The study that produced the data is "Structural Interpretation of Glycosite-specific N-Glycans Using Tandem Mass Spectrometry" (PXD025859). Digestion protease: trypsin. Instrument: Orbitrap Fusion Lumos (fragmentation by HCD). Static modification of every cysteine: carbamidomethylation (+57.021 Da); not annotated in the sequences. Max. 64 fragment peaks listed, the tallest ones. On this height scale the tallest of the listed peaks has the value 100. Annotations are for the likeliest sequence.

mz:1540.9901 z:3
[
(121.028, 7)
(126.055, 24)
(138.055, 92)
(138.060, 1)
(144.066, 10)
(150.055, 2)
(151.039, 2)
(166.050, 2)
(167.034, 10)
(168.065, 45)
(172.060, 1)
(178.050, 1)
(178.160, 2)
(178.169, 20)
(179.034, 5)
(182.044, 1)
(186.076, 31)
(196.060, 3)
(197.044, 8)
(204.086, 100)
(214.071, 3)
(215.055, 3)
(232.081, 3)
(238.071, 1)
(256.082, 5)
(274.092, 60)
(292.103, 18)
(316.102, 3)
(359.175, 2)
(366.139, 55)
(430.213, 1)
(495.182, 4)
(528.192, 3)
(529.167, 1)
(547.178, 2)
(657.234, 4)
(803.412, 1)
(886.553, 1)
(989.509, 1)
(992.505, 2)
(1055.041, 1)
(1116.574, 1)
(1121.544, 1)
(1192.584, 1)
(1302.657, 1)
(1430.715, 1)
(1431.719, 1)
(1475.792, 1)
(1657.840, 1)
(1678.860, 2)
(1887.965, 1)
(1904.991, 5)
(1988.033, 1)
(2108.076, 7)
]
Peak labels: 989.509 is y8 | 1475.792 is y12 | 359.175 is b3 | 430.213 is b4 | 803.412 is b7 | 1116.574 is b10 | 1302.657 is b11 | 1430.715 is b12 | 1657.840 is b14 | 138.055 is HexNAc fragment oxonium | 144.066 is HexNAc fragment oxonium | 168.065 is HexNAc-2H2O oxonium | 186.076 is HexNAc-H2O oxonium | 204.086 is HexNAc oxonium | 274.092 is NeuAc-H2O oxonium | 292.103 is NeuAc oxonium | 366.139 is HexHexNAc oxonium | 528.192 is Hex2HexNAc oxonium | 657.234 is HexHexNAcNeuAc oxonium | 1904.991 is Y0 | 2108.076 is Y1 | 1431.719 is b12 13C
Putative IDs:
1. LMNAPLYLAEWQNITK plus an N-glycan near 2716 Da; its composition is open (confidence 90%)
Observed mass: 4619.948 Da